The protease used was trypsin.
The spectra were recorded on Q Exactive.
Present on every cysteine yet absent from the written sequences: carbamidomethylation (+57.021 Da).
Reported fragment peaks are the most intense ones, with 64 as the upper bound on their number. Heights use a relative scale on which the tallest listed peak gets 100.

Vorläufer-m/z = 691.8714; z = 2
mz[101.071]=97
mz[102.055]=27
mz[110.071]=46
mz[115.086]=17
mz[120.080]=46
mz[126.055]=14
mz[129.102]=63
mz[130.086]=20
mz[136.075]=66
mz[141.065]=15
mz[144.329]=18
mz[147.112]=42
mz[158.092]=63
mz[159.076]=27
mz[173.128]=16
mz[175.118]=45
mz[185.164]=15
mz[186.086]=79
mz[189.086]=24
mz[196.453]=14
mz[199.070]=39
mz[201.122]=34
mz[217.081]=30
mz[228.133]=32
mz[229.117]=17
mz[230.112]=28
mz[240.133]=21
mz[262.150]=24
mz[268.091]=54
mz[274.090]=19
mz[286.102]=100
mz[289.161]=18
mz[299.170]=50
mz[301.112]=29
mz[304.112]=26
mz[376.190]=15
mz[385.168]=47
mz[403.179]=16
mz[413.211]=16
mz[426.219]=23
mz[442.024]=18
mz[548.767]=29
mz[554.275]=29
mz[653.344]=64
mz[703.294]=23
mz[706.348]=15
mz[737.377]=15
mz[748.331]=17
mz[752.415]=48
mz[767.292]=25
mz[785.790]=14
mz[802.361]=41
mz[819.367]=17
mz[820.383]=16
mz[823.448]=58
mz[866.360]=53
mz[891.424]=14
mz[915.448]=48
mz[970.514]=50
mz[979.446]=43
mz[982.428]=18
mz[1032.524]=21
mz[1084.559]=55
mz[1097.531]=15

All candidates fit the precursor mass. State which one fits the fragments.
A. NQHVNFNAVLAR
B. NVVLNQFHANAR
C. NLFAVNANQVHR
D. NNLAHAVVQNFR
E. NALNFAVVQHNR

Answer: E
b and y ions matched: 1 for A, 1 for B, 3 for C, 3 for D and 12 for E.

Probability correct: 0.99
Fragment annotation: 101.071 imm. Q | 110.071 imm. H | 120.080 imm. F | 158.092 a_2 | 175.118 y_1 | 186.086 b_2 | 289.161 y_2 | 299.170 b_3 | 413.211 b_4 | 426.219 y_3 | 554.275 y_4 | 653.344 y_5 | 752.415 y_6 | 823.448 y_7 | 970.514 y_8 | 1084.559 y_9
Another precursor seems to contribute: DTSVIVEM[+15.9949]DNSR (2+), giving 217.081 b_2 | 262.150 y_2 | 304.112 b_3 | 376.190 y_3 | 403.179 b_4 | 767.292 y_6 | 866.360 y_7 | 979.446 y_8